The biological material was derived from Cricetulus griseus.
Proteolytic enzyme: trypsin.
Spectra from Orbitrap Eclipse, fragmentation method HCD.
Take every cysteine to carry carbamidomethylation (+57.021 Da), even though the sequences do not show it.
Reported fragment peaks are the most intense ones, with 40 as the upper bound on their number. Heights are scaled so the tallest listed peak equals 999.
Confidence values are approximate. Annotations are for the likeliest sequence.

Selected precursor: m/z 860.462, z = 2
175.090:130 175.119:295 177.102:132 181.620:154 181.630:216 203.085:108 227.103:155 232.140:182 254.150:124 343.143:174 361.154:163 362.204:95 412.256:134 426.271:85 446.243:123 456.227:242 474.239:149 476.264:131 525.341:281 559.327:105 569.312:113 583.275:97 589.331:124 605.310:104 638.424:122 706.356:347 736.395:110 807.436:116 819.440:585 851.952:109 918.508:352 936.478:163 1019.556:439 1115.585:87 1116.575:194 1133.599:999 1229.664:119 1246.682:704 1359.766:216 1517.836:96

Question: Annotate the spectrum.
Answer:
175.119: y1 +R
232.140: y2 +G
476.264: y4 +MI
605.310: y5 +E
706.356: y6 +T
819.440: y7 +I
918.508: y8 +V
1019.556: y9 +T
1133.599: y10 +N
1246.682: y11 +L
1359.766: y12 +L
1517.836: y14 +GT
203.085: b2 +AM
361.154: b4 +GT
474.239: b5 +L
1115.585: y10-H2O
1116.575: y10-NH3
1229.664: y11-NH3
343.143: b4-H2O
456.227: b5-H2O
569.312: b6-H2O
175.090: a2
446.243: a5
851.952: precursor-NH3++

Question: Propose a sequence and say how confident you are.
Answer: AMGTLLNTVITEMIGR (prob. 0.99)

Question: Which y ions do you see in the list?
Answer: y1, y2, y4, y5, y6, y7, y8, y9, y10, y11, y12 and y14.

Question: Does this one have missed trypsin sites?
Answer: Count: 0.